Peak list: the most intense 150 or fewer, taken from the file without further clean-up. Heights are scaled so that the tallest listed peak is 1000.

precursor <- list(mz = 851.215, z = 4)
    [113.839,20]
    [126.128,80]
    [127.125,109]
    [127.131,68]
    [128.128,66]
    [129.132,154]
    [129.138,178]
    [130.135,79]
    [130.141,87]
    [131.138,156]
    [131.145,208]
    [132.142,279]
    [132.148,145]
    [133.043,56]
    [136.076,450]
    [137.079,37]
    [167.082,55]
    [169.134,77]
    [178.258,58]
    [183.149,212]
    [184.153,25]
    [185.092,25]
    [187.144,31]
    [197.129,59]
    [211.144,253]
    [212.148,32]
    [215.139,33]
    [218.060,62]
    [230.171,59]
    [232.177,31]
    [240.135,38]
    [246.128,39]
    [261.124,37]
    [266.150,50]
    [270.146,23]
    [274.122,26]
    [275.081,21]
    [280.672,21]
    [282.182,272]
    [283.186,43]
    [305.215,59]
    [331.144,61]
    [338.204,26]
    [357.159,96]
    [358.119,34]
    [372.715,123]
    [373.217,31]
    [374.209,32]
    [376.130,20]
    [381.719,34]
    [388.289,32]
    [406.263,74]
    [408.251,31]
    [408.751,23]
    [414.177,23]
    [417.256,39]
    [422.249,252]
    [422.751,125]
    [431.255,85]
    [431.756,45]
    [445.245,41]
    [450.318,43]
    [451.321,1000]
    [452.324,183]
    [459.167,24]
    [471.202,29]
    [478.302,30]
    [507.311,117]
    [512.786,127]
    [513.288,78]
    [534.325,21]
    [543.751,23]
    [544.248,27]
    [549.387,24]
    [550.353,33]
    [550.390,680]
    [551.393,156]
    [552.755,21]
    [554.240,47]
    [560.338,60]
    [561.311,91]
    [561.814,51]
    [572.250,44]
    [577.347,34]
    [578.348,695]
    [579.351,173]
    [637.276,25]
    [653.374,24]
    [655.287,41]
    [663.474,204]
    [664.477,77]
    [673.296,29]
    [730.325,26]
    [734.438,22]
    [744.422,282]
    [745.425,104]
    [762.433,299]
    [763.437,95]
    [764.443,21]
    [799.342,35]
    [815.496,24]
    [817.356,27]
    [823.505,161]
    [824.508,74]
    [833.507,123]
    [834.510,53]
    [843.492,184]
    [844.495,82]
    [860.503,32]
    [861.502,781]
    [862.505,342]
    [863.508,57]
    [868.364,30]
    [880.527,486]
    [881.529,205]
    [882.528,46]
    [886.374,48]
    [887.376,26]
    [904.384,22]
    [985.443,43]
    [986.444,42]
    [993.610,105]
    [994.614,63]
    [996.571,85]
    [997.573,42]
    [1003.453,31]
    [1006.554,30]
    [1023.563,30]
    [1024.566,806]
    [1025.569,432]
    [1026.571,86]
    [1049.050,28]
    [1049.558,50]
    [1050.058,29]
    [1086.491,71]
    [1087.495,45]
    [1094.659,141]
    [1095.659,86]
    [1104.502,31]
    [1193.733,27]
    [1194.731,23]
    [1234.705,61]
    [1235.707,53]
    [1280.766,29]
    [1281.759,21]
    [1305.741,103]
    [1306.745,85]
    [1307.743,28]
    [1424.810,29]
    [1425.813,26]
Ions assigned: y(1) at 451.321 | y(2) at 550.390 | y(3) at 663.474 | y(4) at 823.505 | y(5) at 880.527 | y(6) at 993.610 | y(7) at 1094.659 | y(8) at 1193.733 | y(9) at 1280.766 | y(11) at 1424.810 | y(18)^2 at 1049.050 | b(1) at 406.263 | b(2) at 507.311 | b(3) at 578.348 | b(5) at 762.433 | b(6) at 861.502 | b(7) at 1024.566 | b(9) at 1234.705 | b(10) at 1305.741 | b(3)-H2O at 560.338 | b(5)-H2O at 744.422 | b(6)-H2O at 843.492 | b(7)-H2O at 1006.554 | a(3) at 550.353 | a(5) at 734.438 | a(6) at 833.507 | a(7) at 996.571 | internal PS-H2O at 167.082 | internal PV-CO at 169.134 | internal PL-CO at 183.149 | internal PS at 185.092 | internal TL-CO at 187.144 | internal PV at 197.129 | internal PL at 211.144 | internal TL at 215.139 | internal C[Carbamidomethyl]G at 218.060 | internal C[Carbamidomethyl]L-CO at 246.128 | internal YP at 261.124 | internal TAP at 270.146 | internal C[Carbamidomethyl]L at 274.122 | internal C[Carbamidomethyl]GG at 275.081 | internal PLA at 282.182 | internal LGC[Carbamidomethyl] at 331.144 | internal PVC[Carbamidomethyl] at 357.159 | internal YPL at 374.209 | internal C[Carbamidomethyl]GGT at 376.130 | internal YPLA at 445.245 | internal PVC[Carbamidomethyl]GG at 471.202 | internal PLAPV at 478.302 | internal PVC[Carbamidomethyl]GGT at 572.250 | imm. C(cam) at 133.043 | imm. Y at 136.076 | cleaved tag at 305.215 | tag reporter at 126.128 | tag reporter at 127.125 | tag reporter at 127.131 | tag reporter at 128.128 | tag reporter at 129.132 | tag reporter at 129.138 | tag reporter at 130.135 | tag reporter at 130.141 | tag reporter at 131.138 | tag reporter at 131.145 | tag reporter at 132.142 | tag reporter at 132.148 | imm. Y iso1 at 137.079 | internal PL-CO iso1 at 184.153 | internal PL iso1 at 212.148 | internal PLA iso1 at 283.186 | y(1) iso1 at 452.324 | y(2) iso1 at 551.393 | b(3) iso1 at 579.351 | y(3) iso1 at 664.477 | b(5)-H2O iso1 at 745.425 | b(5) iso1 at 763.437 | b(5) iso2 at 764.443 | y(4) iso1 at 824.508 | a(6) iso1 at 834.510 | b(6)-H2O iso1 at 844.495 | b(6) iso1 at 862.505 | b(6) iso2 at 863.508 | y(5) iso1 at 881.529 | y(5) iso2 at 882.528 | y(6) iso1 at 994.614 | a(7) iso1 at 997.573 | b(7) iso1 at 1025.569 | b(7) iso2 at 1026.571 | y(18)^2 iso1 at 1049.558 | y(18)^2 iso2 at 1050.058 | y(7) iso1 at 1095.659 | y(8) iso1 at 1194.731 | b(9) iso1 at 1235.707 | y(9) iso1 at 1281.759 | b(10) iso1 at 1306.745 | b(10) iso2 at 1307.743 | y(11) iso1 at 1425.813
Peptide: [TMTpro]-TTAPSVYPLAPVC[Carbamidomethyl]GGTTGSSVTLGC[Carbamidomethyl]LVK[TMTpro] [99%]
Mods: a TMTpro tag on the N-terminus, carbamidomethylation on C13, carbamidomethylation on C25 and a TMTpro tag on K28
Molecular formula: C137[13C]14H251N33[15N]4O46S2
Calculated mass: 3400.8231 Da
Bond coverage: 18 of 27
Observed mass: 3400.831 Da

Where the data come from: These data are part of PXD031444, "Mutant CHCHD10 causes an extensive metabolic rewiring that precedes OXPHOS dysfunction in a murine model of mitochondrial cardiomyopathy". Species sampled: Mus musculus. Conditions of this sample: material: heart. Proteolysis was carried out with trypsin. Instrument: Orbitrap Fusion Lumos, HCD.